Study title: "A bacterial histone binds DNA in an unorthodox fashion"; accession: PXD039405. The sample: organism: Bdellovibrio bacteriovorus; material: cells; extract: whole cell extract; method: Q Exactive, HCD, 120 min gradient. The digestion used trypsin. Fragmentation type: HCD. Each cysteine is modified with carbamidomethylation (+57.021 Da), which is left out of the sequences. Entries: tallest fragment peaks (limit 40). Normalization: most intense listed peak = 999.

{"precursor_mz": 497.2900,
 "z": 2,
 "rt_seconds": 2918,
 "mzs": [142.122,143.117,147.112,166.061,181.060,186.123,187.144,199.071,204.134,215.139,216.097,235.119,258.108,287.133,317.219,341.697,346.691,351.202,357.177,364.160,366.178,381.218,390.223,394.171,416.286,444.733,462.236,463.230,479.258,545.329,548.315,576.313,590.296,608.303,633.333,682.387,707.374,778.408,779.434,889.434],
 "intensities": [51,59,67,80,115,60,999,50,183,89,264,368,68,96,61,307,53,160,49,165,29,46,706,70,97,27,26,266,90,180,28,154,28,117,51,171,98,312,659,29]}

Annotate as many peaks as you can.
147.112 (y1+), 186.123 (y2-H2O+), 187.144 (a2+), 204.134 (y2+), 215.139 (b2+), 235.119 (internal PH), 317.219 (y3+), 341.697 (y6++), 364.160 (internal PHE), 366.178 (internal HEV), 381.218 (y7-H2O++), 390.223 (y7++), 416.286 (y4+), 463.230 (internal PHEV), 545.329 (y5+), 576.313 (internal PHEVI), 633.333 (internal PHEVIG), 682.387 (y6+), 779.434 (y7+)

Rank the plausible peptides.
TIPHEVIGK
Assignment confidence: 99%
Probable co-eluting peptide: SQAVEQFGK [z=2] - 216.097 (b2+), 287.133 (b3+), 351.202 (y3+), 479.258 (y4+), 608.303 (y5+), 707.374 (y6+), 778.408 (y7+)